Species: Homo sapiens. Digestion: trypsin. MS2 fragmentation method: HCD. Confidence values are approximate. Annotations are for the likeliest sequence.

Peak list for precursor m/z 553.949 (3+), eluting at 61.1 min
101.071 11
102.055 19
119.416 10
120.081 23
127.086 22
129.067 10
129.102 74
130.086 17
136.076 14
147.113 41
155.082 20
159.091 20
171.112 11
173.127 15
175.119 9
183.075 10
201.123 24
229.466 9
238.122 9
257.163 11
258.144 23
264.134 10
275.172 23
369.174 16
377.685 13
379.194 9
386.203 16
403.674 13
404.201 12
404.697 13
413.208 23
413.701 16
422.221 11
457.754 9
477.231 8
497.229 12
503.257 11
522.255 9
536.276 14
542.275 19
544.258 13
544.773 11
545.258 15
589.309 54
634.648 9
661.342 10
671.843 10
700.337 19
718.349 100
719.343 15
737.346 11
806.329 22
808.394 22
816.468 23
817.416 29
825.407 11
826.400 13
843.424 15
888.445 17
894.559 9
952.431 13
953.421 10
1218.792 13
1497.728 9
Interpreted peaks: y1 = 147.113 | y2 = 275.172 | y4 = 589.309 | y5 = 718.349 | y6 = 817.416 | y7 = 888.445 | b7 = 843.424 | b7++ = 422.221 | b9++ = 536.276 | y1-H2O = 129.102 | y1-NH3 = 130.086 | y2-H2O = 257.163 | y2-NH3 = 258.144 | y3-NH3 = 386.203 | y5-H2O = 700.337 | y9-NH3++ = 544.258 | b6-H2O++ = 377.685 | b7-H2O = 825.407 | b7-NH3 = 826.400 | b7-H2O++ = 413.208 | b7-NH3++ = 413.701 | int(AV) = 171.112 | immonium Q = 101.071 | immonium E = 102.055 | immonium W = 159.091
Candidates, best first: {"(+42.01)-QKKESEAVEWQQK": "firm, 99%"}
Mods: acetylation on the N-terminus | Elemental formula: C72H114N20O25 | Protein match: Moesin (MSN, P26038) | Position in protein: 436-448 | Organism: Homo sapiens | Observed mass: 1658.825 Da | Order taken from the database: Q1-E6, W10-Q11